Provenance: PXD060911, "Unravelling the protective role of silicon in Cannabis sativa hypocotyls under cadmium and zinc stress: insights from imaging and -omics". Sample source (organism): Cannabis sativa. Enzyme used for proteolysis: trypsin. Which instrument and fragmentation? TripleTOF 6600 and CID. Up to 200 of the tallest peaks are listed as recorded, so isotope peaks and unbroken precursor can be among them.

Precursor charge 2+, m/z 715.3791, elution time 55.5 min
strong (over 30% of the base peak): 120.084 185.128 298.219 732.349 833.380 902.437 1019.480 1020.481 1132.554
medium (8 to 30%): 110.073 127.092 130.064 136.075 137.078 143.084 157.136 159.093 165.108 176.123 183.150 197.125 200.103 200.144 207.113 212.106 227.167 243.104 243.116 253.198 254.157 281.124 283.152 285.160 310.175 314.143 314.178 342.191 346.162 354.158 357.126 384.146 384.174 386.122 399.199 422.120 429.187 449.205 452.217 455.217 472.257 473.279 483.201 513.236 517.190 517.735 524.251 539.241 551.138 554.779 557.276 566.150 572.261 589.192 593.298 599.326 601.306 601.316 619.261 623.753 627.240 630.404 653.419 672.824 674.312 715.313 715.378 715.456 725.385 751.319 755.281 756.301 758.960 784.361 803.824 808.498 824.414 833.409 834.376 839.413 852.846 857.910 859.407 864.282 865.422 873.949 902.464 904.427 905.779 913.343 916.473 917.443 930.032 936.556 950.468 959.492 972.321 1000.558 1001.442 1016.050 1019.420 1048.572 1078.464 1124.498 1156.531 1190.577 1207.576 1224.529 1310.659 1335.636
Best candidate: ALLLWTMEPAER (very high, 99%)
Formula: C65H104N16O18S
Precursor error: +0.1 ppm
Explained intensity: 29%
Cleavages seen: 7 of 11
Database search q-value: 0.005
Precursor neutral mass: 1428.744 Da
Order not shown by the fragments: A1-L2, P9-R12
Marked peaks:
m/z 472.26: y4
m/z 601.31: y5
m/z 732.35: y6
m/z 833.38: y7
m/z 1019.48: y8
m/z 1132.55: y9
m/z 185.13: b2
m/z 298.22: b3
m/z 455.22: y4-NH3
m/z 1001.44: y8-H2O
m/z 157.14: a2
m/z 429.19: internal MEPA
m/z 159.09: immonium W
m/z 834.38: y7 isotope
m/z 1020.48: y8 isotope